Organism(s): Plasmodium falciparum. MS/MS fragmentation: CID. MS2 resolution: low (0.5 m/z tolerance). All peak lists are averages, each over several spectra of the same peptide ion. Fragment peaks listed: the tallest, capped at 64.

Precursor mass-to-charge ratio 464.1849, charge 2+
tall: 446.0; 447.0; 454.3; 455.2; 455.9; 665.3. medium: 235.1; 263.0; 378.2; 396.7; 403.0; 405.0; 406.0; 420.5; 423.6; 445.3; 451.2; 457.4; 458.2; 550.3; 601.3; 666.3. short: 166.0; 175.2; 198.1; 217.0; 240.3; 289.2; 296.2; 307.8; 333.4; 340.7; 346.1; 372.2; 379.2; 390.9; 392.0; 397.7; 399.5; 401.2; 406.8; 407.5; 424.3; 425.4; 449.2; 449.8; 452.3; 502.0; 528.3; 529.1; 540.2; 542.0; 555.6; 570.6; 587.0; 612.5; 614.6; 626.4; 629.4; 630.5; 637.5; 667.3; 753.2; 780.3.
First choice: FDDM(+15.99)NNR
Probability correct: 99%
Close rivals: none in contention
Modifications: oxidation on M4; Intensity explained: 22%; Backbone bonds with an ion: 6 of 6; Stretches of unproven order: none
Identified fragments: 175.2 y1 | 235.1 a2 | 263.0 b2 | 289.2 y2 | 378.2 b3 | 379.2 b3 13C | 403.0 y3 | 455.2 precursor-18(2+) | 550.3 y4 | 665.3 y5 | 666.3 y5 13C | 753.2 b6 | 780.3 y6